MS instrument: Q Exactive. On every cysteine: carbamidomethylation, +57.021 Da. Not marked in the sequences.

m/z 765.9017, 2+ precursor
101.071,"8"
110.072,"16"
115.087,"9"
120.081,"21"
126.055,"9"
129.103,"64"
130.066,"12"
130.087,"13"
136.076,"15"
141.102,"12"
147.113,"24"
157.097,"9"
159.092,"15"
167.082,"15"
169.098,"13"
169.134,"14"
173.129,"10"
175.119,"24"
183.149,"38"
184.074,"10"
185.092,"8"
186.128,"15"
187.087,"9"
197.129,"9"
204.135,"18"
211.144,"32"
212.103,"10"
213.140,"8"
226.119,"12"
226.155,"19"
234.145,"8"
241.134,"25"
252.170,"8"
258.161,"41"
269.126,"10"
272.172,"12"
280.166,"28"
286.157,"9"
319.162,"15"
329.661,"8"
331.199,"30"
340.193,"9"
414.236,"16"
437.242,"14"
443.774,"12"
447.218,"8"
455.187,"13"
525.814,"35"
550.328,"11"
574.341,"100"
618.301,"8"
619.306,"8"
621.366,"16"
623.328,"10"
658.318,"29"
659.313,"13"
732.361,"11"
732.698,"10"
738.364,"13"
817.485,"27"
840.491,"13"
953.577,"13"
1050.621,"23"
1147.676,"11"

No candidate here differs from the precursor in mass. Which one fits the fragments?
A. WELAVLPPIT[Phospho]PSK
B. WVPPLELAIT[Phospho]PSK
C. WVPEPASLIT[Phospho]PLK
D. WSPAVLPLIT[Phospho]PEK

B.

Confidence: 0.99
Assigned peaks:
y1-18: 129.103
y1-17: 130.087
y1: 147.113
W immonium: 159.092
y2: 234.145
a2: 258.161
b2: 286.157
y3: 331.199
internal-PLE: 340.193
y4-98: 414.236
internal-PPLE: 437.242
y10-98^2: 525.814
internal-PPLEL: 550.328
y11-98^2: 574.341
internal-PPLELA: 621.366
y11^2: 623.328
y8-98: 840.491
y9-98: 953.577
y10-98: 1050.621
y11-98: 1147.676